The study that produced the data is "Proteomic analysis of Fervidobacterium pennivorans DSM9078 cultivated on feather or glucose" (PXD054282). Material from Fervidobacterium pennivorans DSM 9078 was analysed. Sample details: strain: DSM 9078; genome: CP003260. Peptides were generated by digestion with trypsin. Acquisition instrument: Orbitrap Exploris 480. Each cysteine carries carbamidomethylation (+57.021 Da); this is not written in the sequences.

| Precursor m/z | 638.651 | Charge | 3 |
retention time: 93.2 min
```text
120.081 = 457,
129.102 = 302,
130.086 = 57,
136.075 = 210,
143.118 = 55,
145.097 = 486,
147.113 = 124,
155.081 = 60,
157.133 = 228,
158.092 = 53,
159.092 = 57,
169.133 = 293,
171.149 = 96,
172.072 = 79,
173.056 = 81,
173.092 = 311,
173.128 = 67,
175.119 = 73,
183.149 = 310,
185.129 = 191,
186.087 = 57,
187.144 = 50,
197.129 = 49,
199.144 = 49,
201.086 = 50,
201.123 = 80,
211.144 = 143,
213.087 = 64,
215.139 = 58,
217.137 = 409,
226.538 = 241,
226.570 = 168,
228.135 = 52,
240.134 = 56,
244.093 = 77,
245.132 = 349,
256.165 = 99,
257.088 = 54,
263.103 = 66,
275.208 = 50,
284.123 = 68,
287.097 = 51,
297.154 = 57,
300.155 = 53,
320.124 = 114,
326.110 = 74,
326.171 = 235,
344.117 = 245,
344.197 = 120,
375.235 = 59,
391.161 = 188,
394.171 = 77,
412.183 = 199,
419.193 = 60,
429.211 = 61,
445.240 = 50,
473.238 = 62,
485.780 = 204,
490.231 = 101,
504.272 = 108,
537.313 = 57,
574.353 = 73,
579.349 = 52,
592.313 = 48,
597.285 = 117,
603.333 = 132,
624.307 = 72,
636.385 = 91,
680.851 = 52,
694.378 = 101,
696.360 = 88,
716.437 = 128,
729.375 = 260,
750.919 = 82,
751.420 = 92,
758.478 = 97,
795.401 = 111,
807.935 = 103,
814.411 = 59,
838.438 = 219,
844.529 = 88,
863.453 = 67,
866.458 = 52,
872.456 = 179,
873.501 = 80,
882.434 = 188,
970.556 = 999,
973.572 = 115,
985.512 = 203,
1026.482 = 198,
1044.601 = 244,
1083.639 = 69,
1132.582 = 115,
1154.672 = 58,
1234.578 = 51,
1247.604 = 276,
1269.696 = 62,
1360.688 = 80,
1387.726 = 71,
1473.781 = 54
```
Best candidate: DGNGIPLDFFSDVYARK
P(correct): 0.99
PTMs: none
Cleavages seen: 13 of 16
Precursor neutral mass: 1912.931 Da
Interpreted peaks:
m/z 120.081: immonium F
m/z 129.102: y1-H2O
m/z 130.086: y1-NH3
m/z 136.075: immonium Y
m/z 147.113: y1
m/z 173.056: b2
m/z 287.097: b3
m/z 326.110: b4-H2O
m/z 326.171: internal-PLD
m/z 344.117: b4
m/z 473.238: internal-PLDF
m/z 537.313: y4
m/z 624.307: y10++
m/z 636.385: y5
m/z 680.851: y11++
m/z 729.375: y12++
m/z 751.420: y6
m/z 838.438: y7
m/z 985.512: y8
m/z 1132.582: y9
m/z 1247.604: y10
m/z 1360.688: y11